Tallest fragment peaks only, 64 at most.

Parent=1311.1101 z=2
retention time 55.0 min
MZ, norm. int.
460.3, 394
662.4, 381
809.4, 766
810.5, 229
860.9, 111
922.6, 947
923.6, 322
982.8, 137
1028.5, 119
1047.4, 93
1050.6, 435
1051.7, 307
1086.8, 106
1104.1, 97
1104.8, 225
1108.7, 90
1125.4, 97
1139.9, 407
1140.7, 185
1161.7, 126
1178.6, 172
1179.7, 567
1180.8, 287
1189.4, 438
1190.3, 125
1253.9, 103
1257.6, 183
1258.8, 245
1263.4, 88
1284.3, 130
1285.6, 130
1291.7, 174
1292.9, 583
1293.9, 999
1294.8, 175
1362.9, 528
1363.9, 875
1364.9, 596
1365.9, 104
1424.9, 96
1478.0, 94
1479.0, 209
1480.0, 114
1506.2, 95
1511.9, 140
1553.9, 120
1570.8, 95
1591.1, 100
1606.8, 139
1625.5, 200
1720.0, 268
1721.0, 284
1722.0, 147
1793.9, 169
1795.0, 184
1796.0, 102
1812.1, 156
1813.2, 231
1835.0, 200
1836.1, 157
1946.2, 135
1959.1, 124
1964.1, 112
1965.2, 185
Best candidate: NEVANEENNQDALQ(+0.98)KLFSDIATR as its M+1 isotope, 0.55; alternatively NEVANEEN(+0.98)NQDALQ(+0.98)KLFSDIATR, 0.10; alternatively NEVANEEN(+0.98)NQDALQKLFSDIATR as its M+1 isotope, 0.10
The extra dalton could be deamidation or an isotope peak.
Neutral mass: 2620.206 Da (M+1 peak)
Marked peaks, assuming the first: 460.3 [y4]; 662.4 [y6]; 809.4 [y7]; 922.6 [y8]; 1050.6 [y9]; 1179.7 [y10]; 1292.9 [y11]; 1363.9 [y12]; 1479.0 [y13]; 1606.8 [y14]; 1835.0 [y16]; 1964.1 [y17]; 982.8 [y17 2+]; 1104.1 [y19 2+]; 1139.9 [y20 2+]; 1189.4 [y21 2+]; 1253.9 [y22 2+]; 1257.6 [b11]; 1570.8 [b14]; 1161.7 [y10-H2O]; 1125.4 [b10-NH3]; 1793.9 [b16-H2O]; 810.5 [y7 isotope]; 923.6 [y8 isotope]; 1051.7 [y9 isotope]; 1180.8 [y10 isotope]; 1364.9 [y12 isotope]; 1480.0 [y13 isotope]; 1795.0 [b16-H2O isotope]; 1836.1 [y16 isotope]

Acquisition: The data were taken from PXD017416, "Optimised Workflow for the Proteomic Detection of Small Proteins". Taxon: Bacillus subtilis subsp. subtilis str. 168. Conditions of this sample: strain: 168 trp+; material: cells (intracellular proteins); extract: Arg-C digest; method: LTQ Orbitrap Elite, CID. Tandem mass spectra were obtained by CID. Fragment masses are of low resolution, good to about 0.5 m/z.